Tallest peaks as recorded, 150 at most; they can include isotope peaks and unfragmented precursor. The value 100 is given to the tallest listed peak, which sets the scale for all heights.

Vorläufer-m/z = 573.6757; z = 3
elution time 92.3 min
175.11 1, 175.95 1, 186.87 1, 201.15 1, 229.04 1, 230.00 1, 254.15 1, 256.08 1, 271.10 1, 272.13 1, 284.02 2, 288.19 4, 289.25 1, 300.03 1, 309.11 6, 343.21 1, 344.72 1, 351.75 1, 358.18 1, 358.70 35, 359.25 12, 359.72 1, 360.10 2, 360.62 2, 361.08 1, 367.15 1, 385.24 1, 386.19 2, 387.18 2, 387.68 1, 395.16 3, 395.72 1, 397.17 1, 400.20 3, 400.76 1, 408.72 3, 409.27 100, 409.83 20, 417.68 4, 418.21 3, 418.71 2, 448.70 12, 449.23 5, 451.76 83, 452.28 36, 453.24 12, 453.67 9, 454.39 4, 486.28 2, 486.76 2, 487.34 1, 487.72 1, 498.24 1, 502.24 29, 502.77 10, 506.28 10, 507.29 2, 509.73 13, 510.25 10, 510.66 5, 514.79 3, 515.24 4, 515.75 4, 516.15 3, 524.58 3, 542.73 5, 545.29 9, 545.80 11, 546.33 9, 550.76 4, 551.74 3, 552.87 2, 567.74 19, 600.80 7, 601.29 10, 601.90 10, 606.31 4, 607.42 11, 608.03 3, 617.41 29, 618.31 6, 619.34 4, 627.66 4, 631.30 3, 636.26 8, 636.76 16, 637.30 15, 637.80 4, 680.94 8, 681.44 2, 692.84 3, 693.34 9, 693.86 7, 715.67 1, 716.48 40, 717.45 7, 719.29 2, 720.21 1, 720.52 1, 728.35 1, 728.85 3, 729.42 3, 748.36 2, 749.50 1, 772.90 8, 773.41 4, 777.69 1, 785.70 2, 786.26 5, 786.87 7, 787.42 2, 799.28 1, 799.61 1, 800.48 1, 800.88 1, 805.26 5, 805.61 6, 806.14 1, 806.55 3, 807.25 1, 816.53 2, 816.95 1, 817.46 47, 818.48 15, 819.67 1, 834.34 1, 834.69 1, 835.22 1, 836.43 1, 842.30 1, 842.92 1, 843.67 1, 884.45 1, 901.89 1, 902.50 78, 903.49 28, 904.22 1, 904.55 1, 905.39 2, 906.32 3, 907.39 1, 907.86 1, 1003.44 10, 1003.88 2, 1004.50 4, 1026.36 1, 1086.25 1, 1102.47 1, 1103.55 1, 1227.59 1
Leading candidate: [+304.2071]-VAAAVTPGELFALR
Reliability: very strong
Modifications: a TMTpro tag on the N-terminus; Calculated monoisotopic mass: 1718.0051 Da; Precursor mass error: +0.1 ppm; Neutral mass: 1718.005 Da; Residues whose order the peaks leave open: V1-A3, P7-G8, E9-L10
What each peak is:
mz,ion
288.19,y2
358.70,b5^2
359.25,y3
409.27,b6^2
448.70,b7-H2O^2
451.76,y8^2
486.28,b8^2
502.24,y9^2
506.28,y4
507.29,y4 iso1
546.33,b3
567.74,p-H2O^3
601.29,y5-H2O
607.42,b10^2
617.41,b4
618.31,b4 iso1
680.94,b11^2
716.48,b5 or b12^2
748.36,y6
749.50,y6 iso1
772.90,b13^2
817.46,b6
818.48,b6 iso1
902.50,y8
903.49,y8 iso1
1003.44,y9

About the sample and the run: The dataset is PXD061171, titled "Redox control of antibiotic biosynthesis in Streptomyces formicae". The sample was sourced from Streptomyces formicae. Conditions of this sample: material: whole-cell biomass; medium: SFM agar; time: 5 days growth. Digestion was done with trypsin. Spectra were recorded on Orbitrap Eclipse using CID fragmentation. Fragment m/z values are accurate only to about 0.5.